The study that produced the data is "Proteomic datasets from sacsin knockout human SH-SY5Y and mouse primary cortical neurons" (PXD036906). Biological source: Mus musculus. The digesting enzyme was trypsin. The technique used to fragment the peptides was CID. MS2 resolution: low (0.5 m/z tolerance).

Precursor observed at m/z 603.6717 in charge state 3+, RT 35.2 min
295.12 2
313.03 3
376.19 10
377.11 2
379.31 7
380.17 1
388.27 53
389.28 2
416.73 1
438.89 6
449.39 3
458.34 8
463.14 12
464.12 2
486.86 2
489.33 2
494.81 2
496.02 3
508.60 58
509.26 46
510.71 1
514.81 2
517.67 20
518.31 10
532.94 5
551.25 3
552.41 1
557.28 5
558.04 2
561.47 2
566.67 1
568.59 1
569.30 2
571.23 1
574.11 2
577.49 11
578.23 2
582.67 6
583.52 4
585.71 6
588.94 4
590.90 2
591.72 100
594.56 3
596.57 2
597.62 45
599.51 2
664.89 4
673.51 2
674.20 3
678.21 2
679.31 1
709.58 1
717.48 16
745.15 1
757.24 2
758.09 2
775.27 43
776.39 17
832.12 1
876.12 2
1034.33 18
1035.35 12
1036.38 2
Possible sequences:
- [TMT6plex]-AETTLSTTPSQSK[TMT6plex] | confident
PTMs: a TMT 6/10/11-plex tag on the N-terminus and a TMT 6/10/11-plex tag on K13
Formula: C71[13C]8H135N17[15N]2O28
Theoretical neutral mass: 1807.9933 Da
Mass error: -0.0 ppm
Intensity explained: 55%
Backbone bonds with an ion: 5 of 12
Source protein: CXADR-like membrane protein (Clmp, Q8R373)
Neutral mass: 1807.993 Da
Residues whose order the peaks leave open: A1-S6, S10-Q11
Assigned peaks:
376.19: y1
377.11: y1 iso1
388.27: y5 2+
458.34: b7-H2O 2+
463.14: y2
464.12: y2 iso1
489.33: y7 2+
508.60: b8-H2O 2+
517.67: b8 2+
557.28: b9-H2O 2+
597.62: precursor-H2O 3+
678.21: y4
717.48: b12 2+
757.24: y5-H2O
775.27: y5
776.39: y5 iso1
1034.33: b8
1035.35: b8 iso1